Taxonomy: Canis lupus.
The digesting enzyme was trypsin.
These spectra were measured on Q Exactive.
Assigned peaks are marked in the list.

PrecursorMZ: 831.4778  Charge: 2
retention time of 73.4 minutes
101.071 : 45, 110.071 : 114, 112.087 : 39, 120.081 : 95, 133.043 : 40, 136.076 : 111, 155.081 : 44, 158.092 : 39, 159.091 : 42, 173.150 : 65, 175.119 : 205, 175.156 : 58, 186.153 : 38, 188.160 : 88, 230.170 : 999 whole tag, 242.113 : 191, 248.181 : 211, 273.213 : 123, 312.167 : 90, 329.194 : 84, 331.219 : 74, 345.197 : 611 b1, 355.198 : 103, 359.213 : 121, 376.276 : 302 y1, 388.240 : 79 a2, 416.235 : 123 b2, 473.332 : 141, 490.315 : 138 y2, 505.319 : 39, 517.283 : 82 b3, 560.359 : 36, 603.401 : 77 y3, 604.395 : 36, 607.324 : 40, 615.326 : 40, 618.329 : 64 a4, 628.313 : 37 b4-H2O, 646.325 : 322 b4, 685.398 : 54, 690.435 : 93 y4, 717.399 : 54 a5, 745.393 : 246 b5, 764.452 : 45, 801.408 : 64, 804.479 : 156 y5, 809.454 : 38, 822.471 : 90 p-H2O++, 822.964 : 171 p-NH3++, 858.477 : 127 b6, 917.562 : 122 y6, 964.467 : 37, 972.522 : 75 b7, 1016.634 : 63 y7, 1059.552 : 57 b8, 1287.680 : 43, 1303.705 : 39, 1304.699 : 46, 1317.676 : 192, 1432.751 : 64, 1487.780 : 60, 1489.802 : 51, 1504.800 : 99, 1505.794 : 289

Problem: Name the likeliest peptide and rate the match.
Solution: (+229.16)-DATEVINSLNK(+229.16) [near certain]